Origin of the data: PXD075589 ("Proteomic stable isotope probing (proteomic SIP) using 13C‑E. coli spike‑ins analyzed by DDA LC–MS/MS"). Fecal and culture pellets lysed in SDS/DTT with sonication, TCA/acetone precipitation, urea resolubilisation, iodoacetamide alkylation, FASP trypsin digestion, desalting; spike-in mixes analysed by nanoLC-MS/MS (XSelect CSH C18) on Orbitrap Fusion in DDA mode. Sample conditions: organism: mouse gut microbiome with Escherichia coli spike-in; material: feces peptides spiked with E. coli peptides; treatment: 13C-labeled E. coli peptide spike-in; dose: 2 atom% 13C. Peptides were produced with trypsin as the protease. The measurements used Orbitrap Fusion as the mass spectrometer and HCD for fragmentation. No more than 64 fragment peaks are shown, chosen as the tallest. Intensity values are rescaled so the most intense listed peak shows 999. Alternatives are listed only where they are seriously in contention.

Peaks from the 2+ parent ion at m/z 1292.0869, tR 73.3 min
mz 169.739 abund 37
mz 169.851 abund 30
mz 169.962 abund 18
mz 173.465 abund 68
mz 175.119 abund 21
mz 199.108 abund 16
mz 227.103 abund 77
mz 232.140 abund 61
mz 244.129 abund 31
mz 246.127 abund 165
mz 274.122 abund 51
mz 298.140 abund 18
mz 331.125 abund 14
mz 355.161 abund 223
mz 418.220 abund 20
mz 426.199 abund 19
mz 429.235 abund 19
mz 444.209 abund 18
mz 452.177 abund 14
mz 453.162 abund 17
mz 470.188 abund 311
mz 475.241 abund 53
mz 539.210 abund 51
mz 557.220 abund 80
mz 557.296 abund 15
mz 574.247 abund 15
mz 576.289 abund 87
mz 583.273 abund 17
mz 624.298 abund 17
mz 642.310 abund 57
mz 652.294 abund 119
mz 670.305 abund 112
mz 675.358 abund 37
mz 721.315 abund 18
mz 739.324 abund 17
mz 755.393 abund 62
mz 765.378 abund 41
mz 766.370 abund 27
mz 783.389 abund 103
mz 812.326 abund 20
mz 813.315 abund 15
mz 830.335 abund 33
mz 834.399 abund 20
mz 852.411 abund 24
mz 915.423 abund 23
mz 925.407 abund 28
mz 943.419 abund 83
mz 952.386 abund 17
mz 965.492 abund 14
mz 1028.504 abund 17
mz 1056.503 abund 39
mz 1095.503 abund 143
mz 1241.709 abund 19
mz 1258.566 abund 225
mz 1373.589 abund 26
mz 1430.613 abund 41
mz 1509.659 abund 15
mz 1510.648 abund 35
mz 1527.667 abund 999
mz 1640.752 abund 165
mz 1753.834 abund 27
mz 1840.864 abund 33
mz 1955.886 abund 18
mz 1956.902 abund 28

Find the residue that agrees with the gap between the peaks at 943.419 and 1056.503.
Measured gap 113.084 versus residue mass 113.084: a match to leucine or isoleucine (L/I).

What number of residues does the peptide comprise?
The peptide is 22 residues long.

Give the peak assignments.
1527.667: y13
470.188: PEQD internal
1258.566: y10
355.161: PEQ internal
246.127: a2
1640.752: y14
1095.503: y9
670.305: PEQDSL internal
576.289: y5
943.419: b8
557.220: PEQDS internal
227.103: PE internal
232.140: y2
475.241: y4
274.122: b2
1430.613: y12
1056.503: b9
675.358: y6
1510.648: y13-NH3
830.335: b7
1840.864: y16
1956.902: y17 13C
925.407: b8-H2O
1753.834: y15
1373.589: y11
915.423: a8
175.119: y1
418.220: y3
812.326: b7-H2O
429.235: DSLL internal
1955.886: y17
444.209: QDSL internal
1028.504: a9
199.108: PE-CO internal
1509.659: y13-H2O
813.315: b7-NH3
331.125: QDS internal

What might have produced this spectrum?
C(cam)IPEQDSLLPGDYPC(cam)YVTGWGR (confident, 99%)

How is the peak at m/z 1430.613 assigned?
The peak at m/z 1430.613 comes from y12, that is, the last 12 residues (GDYPCYVTGWGR), charge 1+.

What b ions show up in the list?
b2, b7, b8 and b9.

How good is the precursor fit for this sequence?
Taking 1292.0858 as the calculated m/z, the error equals +0.9 ppm.

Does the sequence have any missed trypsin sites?
Zero.